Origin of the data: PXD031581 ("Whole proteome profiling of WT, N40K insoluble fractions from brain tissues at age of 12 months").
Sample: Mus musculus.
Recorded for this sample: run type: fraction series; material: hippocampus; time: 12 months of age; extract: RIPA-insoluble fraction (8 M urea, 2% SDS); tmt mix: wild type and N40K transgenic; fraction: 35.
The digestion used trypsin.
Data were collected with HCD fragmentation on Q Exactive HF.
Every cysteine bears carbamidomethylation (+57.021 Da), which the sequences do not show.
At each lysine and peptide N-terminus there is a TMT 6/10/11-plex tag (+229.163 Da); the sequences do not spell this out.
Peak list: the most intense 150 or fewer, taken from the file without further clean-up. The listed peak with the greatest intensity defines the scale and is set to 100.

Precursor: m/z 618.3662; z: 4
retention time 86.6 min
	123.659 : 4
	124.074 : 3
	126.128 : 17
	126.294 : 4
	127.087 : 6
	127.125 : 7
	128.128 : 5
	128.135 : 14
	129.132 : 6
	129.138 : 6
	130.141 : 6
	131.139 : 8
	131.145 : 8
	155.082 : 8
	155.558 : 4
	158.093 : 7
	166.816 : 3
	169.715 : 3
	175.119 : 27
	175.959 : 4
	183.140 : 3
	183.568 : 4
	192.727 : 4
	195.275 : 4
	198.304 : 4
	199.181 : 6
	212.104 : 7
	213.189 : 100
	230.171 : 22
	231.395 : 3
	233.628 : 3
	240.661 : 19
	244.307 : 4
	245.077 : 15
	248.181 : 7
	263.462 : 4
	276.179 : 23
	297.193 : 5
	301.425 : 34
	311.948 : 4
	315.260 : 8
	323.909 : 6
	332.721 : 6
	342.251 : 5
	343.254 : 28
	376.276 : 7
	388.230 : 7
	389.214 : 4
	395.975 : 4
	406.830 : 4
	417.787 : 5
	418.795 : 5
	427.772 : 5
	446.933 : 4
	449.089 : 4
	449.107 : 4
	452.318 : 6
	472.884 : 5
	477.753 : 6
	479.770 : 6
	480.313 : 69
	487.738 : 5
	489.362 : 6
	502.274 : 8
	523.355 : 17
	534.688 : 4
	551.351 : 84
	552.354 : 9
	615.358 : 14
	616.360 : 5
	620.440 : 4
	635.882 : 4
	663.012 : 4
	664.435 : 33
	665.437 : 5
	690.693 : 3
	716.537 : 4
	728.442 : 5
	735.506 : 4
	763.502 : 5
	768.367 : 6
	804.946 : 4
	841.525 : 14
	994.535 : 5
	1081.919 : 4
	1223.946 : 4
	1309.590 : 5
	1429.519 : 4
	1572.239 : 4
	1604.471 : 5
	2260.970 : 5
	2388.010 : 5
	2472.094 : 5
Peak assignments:
* 175.119 = y1 +R
* 388.230 = y3 +NV
* 502.274 = y4 +N
* 615.358 = y5 +L
* 728.442 = y6 +L
* 841.525 = y7 +L
* 804.946 = y15^2+
* 343.254 = b1 +L
* 480.313 = b2 +H
* 240.661 = b2^2+
* 551.351 = b3 +A
* 276.179 = b3^2+
* 664.435 = b4 +L
* 332.721 = b4^2+
* 763.502 = b5 +V
* 158.093 = y1-NH3
* 315.260 = a1
* 452.318 = a2
* 523.355 = a3
* 735.506 = a5
* 127.087 = internal GP-CO
* 155.082 = internal GP
* 212.104 = internal GPG
* 230.171 = intact tag
* 126.128 = reporter
* 127.125 = reporter
* 128.128 = reporter
* 128.135 = reporter
* 129.132 = reporter
* 129.138 = reporter
* 130.141 = reporter
* 131.139 = reporter
* 131.145 = reporter
* 552.354 = b3 isotope
* 616.360 = y5 isotope
* 665.437 = b4 isotope
Sequences that fit: {"LHALVVGPGLGRDDLLLNNVR": 0.99}
Modifications: only the fixed ones
Formula: C107[13C]4H189N32[15N]O30
Monoisotopic mass: 2469.4383 Da
Precursor mass error: -1.0 ppm
Matched intensity: 58%
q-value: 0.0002
Protein match: ATP-dependent (S)-NAD(P)H-hydrate dehydratase (Naxd, Q9CZ42)
Residues: 141-161
Organism: Mus musculus